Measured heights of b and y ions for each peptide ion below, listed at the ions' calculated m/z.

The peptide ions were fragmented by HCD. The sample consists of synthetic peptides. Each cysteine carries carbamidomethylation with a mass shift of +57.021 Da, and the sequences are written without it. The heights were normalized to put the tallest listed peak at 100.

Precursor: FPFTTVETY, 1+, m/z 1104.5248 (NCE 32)
182.081 10 y1
245.128 100 b2
283.129 11 y2
392.197 34 b3
412.171 3 y3
493.245 37 b4
594.292 21 b5
693.361 16 b6
713.335 2 y6
822.403 14 b7
923.451 4 b8
957.456 3 y8

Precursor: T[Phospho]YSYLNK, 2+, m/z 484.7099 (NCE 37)
147.113 60 y1
261.156 100 y2
374.240 49 y3
537.303 18 y4
624.335 31 y5
787.398 13 y6

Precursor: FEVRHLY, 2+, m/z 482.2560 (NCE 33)
182.081 17 y1
277.118 23 b2
295.165 12 y2
335.177 25 b5(2+)
344.200 9 y5(2+)
391.719 11 b6(2+)
408.722 5 y6(2+)
432.224 8 y3
532.288 50 b4
588.325 18 y4
669.347 100 b5
687.394 68 y5
782.431 8 b6
816.436 46 y6

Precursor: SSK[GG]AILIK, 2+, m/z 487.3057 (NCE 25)
147.113 100 y1
175.071 19 b2
260.197 56 y2
373.281 46 y3
400.274 61 y6(2+)
417.209 30 b3
443.790 50 y7(2+)
486.365 19 y4
488.246 10 b4
557.402 76 y5
601.330 33 b5
714.414 52 b6
799.540 60 y6
827.499 60 b7

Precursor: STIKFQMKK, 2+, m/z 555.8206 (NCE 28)
147.113 99 y1
189.087 40 b2
275.208 31 y2
405.239 18 y6(2+)
461.781 50 y7(2+)
512.305 25 y8(2+)
681.375 100 y5
705.393 70 b6
809.470 85 y6
836.433 35 b7
922.554 54 y7
964.528 43 b8

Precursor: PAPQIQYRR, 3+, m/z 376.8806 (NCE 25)
169.097 12 b2
175.119 17 y1
368.217 4 y5(2+)
432.246 7 y6(2+)
480.772 100 y7(2+)
494.283 1 y3
516.291 46 y8(2+)
735.426 1 y5

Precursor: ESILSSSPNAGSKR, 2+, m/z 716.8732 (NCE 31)
175.119 8 y1
217.082 18 b2
303.214 2 y2
330.166 38 b3
365.204 4 y7(2+)
390.246 2 y3
408.720 3 y8(2+)
443.250 7 b4
447.267 6 y4
452.236 3 y9(2+)
495.752 11 y10(2+)
518.305 3 y5
530.282 3 b5
552.294 24 y11(2+)
608.836 10 y12(2+)
617.314 1 b6
632.347 3 y6
652.352 5 y13(2+)
729.400 57 y7
816.432 32 y8
903.464 52 y9
990.496 100 y10
1103.580 41 y11
1216.664 2 y12

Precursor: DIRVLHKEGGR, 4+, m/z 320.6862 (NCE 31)
145.085 1 y3(2+)
175.119 19 y1
193.113 5 b3(2+)
228.458 7 y6(3+)
232.140 10 y2
273.653 16 y5(2+)
289.162 59 y3
342.183 96 y6(2+)
351.209 32 y9(3+)
385.219 39 b3
388.904 17 y10(3+)
398.725 10 y7(2+)
418.204 100 y4
448.259 4 y8(2+)
484.288 10 b4
546.299 66 y5
597.372 2 b5
683.358 5 y6

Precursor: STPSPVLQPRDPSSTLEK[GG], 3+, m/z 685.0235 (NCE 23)
189.087 9 b2
261.156 6 y1
373.172 1 b4
390.198 2 y2
622.318 100 y10(2+)
742.889 2 y12(2+)
840.949 27 y14(2+)
875.447 2 y7
884.465 6 y15(2+)
932.992 38 y16(2+)
1243.628 2 y10

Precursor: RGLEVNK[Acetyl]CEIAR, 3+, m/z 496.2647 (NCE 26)
175.119 14 y1
246.156 30 y2
324.660 10 y5(2+)
327.214 7 b3
359.240 35 y3
409.713 24 y6(2+)
420.240 86 b7(2+)
456.257 54 b4
466.735 8 y7(2+)
488.283 76 y4
500.256 2 b8(2+)
555.325 37 b5
564.777 3 b9(2+)
648.313 100 y5
656.838 1 b11(2+)
669.368 35 b6
818.419 21 y6
839.473 16 b7
932.462 8 y7
999.504 4 b8
1128.547 4 b9

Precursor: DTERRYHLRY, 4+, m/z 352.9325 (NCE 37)
182.081 6 y1
217.082 2 b2
226.137 2 y3(2+)
294.666 13 y4(2+)
329.667 11 b5(2+)
338.182 64 y2
355.202 8 y7(3+)
376.198 4 y5(2+)
398.216 12 y8(3+)
431.899 11 y9(3+)
451.266 100 y3
454.248 4 y6(2+)
479.728 2 b7(2+)
588.325 34 y4
751.389 6 y5
821.390 1 b6